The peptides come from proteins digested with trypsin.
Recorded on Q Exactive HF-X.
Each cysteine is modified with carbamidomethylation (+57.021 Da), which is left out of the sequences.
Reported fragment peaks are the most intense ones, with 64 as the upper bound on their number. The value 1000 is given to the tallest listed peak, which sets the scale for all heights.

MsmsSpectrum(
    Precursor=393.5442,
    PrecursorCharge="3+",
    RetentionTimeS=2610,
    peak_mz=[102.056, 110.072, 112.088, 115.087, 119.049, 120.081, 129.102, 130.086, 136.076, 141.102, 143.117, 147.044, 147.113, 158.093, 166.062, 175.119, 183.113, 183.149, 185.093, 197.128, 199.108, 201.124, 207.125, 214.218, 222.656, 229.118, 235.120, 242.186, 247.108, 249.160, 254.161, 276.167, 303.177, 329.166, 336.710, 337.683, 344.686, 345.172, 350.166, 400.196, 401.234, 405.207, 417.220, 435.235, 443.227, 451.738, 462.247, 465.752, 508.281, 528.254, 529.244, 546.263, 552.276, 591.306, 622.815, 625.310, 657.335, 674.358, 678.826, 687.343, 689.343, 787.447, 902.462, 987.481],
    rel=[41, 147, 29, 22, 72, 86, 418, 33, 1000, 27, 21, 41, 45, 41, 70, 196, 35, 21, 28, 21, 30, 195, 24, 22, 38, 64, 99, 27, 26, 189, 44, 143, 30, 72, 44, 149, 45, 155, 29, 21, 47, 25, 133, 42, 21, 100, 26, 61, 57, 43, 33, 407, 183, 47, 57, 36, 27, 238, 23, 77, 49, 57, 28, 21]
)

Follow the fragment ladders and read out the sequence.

Precursor m/z 393.5442, charge 3+, neutral mass 1177.611 Da.

We read the y series from the C-terminus, starting from water plus a proton (19.018):
y1 175.119: +156.101 = R
y2 303.177: +128.058 = Q
y3 417.220: +114.043 = N
y4 546.263: +129.043 = E
y5 674.358: +128.095 = K
y6 787.447: +113.089 = L/I
y7 902.462: +115.015 = D
Last y -> MH+ (whole peptide): 276.16 = tentatively L/I + Y, order unknown

The steps fix [gap 276.16]DLKENQR, where a mass stands for residues that they leave open. Each L may be isoleucine.

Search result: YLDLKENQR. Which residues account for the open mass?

YL weighs 276.147, for the gap of 276.16.
Calculated mass 1177.609 Da; observed 1177.611 Da.

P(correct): 99%
Interpreted peaks:
102.06: immonium E
112.09: immonium R-NH3
136.08: immonium Y
158.09: y1-NH3
175.12: y1
201.12: int LD-CO
229.12: int LD
242.19: int LK
249.16: a2
303.18: y2
329.17: y5-NH3 2+
337.68: y5 2+
400.20: y3-NH3
417.22: y3
443.23: y7-NH3 2+
451.74: y7 2+
508.28: y8 2+
528.25: y4-H2O
546.26: y4
657.34: y5-NH3
674.36: y5
787.45: y6
902.46: y7
987.48: b8-NH3